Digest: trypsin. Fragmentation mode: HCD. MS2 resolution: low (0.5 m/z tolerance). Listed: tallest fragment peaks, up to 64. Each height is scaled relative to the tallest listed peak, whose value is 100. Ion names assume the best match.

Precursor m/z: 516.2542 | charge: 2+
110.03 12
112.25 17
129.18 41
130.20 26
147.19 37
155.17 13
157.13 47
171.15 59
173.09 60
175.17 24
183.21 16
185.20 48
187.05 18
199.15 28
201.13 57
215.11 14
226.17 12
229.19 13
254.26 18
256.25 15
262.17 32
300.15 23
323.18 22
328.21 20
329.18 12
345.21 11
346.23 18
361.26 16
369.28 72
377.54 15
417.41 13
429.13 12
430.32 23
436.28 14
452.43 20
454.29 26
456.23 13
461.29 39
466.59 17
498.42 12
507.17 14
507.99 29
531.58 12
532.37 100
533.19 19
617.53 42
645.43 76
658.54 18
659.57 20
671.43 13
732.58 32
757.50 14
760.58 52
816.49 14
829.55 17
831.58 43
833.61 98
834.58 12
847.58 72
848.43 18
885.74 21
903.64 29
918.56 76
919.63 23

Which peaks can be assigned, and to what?
532.37 = y5+, 645.43 = y6+, 369.28 = b4-H2O+, 173.09 = a2+, 201.13 = b2+, 760.58 = y7+, 831.58 = y8+, 129.18 = y1-H2O+, 461.29 = y4+, 147.19 = y1+, 328.21 = y3-H2O+, 533.19 = y5+ 13C, 254.26 = b3-H2O+, 346.23 = y3+, 183.21 = b2-H2O+

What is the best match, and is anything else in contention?
EAADLADQAK
Probability correct: 99%